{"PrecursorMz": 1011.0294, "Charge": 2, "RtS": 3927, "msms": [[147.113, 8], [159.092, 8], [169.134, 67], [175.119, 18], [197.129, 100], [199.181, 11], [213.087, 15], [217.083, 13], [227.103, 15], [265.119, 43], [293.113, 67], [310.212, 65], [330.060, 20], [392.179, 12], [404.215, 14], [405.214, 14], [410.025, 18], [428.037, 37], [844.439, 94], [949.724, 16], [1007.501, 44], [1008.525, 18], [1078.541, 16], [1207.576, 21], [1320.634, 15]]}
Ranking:
* YEVPVIIEAYPETLAGEK (confidence 90%)
Modifications: none
Calculated mass: 2020.0405 Da
Precursor mass error: +1.9 ppm
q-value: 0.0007
Stretches of unproven order: Y1-E2, P4-I7, P11-L14, A15-E17
Assignments:
147.113  y1
404.215  y4
844.439  y8
1007.501  y9
1078.541  y10
1207.576  y11
293.113  b2
392.179  b3
265.119  a2
169.134  internal-VP-CO
197.129  internal-VP
227.103  internal-PE
310.212  internal-PVI

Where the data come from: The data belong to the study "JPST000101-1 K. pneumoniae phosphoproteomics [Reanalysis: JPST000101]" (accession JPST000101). The analysed material came from Klebsiella pneumoniae. Experimental condition: extract: phosphopeptide enrichment. Protein cleavage by trypsin. Instrument of acquisition: TripleTOF 5600.